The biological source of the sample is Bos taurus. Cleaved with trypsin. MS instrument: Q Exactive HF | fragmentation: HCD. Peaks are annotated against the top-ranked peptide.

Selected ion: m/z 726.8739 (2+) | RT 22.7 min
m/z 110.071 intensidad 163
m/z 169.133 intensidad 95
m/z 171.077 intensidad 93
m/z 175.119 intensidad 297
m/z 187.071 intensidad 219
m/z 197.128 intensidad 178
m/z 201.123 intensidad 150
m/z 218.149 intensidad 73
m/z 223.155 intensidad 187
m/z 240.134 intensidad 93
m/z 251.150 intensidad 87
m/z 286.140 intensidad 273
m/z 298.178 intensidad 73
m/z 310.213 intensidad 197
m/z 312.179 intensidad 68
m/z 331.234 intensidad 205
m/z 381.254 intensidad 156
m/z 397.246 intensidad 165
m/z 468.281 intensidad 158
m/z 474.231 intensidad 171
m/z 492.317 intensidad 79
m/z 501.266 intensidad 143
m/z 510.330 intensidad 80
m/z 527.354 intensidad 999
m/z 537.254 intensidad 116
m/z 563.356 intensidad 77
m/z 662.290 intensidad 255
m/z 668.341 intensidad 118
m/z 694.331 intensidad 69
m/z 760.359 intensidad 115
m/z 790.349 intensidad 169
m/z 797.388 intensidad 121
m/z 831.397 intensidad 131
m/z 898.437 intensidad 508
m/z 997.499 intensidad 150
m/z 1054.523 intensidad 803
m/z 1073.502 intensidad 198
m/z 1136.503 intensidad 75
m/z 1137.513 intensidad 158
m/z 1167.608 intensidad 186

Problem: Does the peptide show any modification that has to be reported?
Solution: Negative.

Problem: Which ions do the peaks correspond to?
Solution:
175.119 → y(1) +R
312.179 → y(2) +H
668.341 → y(5) +EQV
797.388 → y(6) +E
898.437 → y(7) +T
997.499 → y(8) +V
1054.523 → y(9) +G
1167.608 → y(10) +I
187.071 → b(2) +EG
286.140 → b(3) +V
110.071 → imm(H)

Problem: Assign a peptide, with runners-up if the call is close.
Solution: EGVIGVTEEQVHR (high)

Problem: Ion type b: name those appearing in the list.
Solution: b2 and b3.